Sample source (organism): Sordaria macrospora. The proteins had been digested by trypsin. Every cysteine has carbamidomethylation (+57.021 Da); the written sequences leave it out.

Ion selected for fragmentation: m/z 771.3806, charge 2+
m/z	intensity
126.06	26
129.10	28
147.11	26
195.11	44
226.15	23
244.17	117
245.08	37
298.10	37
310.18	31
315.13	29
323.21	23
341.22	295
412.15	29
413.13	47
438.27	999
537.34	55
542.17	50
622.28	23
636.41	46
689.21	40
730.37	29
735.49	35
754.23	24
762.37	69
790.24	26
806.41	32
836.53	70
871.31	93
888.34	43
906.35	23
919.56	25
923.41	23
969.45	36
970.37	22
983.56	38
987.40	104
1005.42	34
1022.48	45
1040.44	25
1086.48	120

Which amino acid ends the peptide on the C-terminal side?
That is lysine (K).

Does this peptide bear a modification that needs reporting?
Yes, it is modified: oxidation on M6.

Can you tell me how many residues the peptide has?
It has 14 residues.

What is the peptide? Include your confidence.
1. QGEDEM[Oxidation]TVVVPPPK (99%)

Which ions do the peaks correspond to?
438.27 (y4) | 341.22 (y3) | 1086.48 (b10-H2O) | 244.17 (y2) | 987.40 (b9-H2O) | 836.53 (y8) | 762.37 (precursor-H2O(2+)) | 537.34 (y5) | 542.17 (b5-NH3) | 413.13 (b4-NH3) | 636.41 (y6) | 195.11 (int(PP)) | 888.34 (b8-H2O) | 689.21 (b6-NH3) | 983.56 (y9) | 245.08 (int(ED)) | 298.10 (b3-NH3) | 1005.42 (b9) | 412.15 (b4-H2O) | 315.13 (b3) | 129.10 (y1-H2O) | 147.11 (y1) | 919.56 (y9-CH4SO) | 323.21 (y3-H2O) | 906.35 (b8) | 226.15 (y2-H2O)

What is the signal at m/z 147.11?
m/z 147.11 is assigned as y1, that is, the last residue (K), charge 1+.

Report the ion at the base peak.
The m/z 438.27 peak is y4, meaning the last 4 residues (PPPK), charge 1+.